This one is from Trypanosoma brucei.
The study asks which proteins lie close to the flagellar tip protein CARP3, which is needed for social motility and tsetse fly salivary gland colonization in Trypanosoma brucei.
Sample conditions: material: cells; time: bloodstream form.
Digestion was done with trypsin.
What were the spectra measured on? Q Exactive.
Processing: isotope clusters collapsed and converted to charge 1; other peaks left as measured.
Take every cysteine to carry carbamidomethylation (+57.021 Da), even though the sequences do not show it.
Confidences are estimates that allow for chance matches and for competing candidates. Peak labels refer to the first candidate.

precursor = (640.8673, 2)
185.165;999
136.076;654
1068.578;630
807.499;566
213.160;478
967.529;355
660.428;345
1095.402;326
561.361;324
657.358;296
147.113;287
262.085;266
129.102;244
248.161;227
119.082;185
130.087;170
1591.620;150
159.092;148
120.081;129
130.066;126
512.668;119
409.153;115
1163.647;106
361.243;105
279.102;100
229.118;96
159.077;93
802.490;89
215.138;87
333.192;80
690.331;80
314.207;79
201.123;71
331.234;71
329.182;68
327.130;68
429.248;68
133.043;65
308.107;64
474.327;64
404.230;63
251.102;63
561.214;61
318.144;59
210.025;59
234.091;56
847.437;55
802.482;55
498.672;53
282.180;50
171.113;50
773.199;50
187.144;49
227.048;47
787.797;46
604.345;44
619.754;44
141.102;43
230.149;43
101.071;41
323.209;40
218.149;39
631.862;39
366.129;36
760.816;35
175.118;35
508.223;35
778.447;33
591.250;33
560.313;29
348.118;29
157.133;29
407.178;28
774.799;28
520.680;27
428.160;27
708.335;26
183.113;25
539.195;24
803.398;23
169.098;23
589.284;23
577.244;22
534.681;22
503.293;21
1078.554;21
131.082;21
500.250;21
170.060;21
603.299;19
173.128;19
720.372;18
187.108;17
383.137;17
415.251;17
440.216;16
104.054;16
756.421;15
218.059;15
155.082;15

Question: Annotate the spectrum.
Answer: y1 +K 147.11 | y2 +T 248.16 | y3 +I 361.24 | y4 +L 474.33 | y5 +S 561.36 | y6 +V 660.43 | y7 +F 807.50 | y8 +C 967.53 | y9 +T 1068.58 | b2 +VL 213.16 | b3 +T 314.21 | b6 +CFV 720.37 | y1-H2O 129.10 | y1-NH3 130.09 | y2-H2O 230.15 | y10-H2O 1163.65 | b5-H2O 603.30 | a2 185.17 | prec-H2O 2+ 631.86 | VS-H2O internal 169.10 | SL-CO internal 173.13 | SL-H2O internal 183.11 | VS internal 187.11 | LT-CO internal 187.14 | SL internal 201.12 | LT internal 215.14 | TC-CO internal 234.09 | TC internal 262.09 | CF internal 308.11 | CFV internal 407.18 | TCF internal 409.15 | TCFV internal 508.22 | immonium F 120.08 | immonium C(cam) 133.04

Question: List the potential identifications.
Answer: VLTCFVSLITK
How sure: very strong, 99%

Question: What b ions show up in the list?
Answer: b2, b3 and b6.

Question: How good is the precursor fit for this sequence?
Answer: With a calculated m/z of 640.8678, the error comes to -0.7 ppm.

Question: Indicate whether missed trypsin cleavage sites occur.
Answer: No.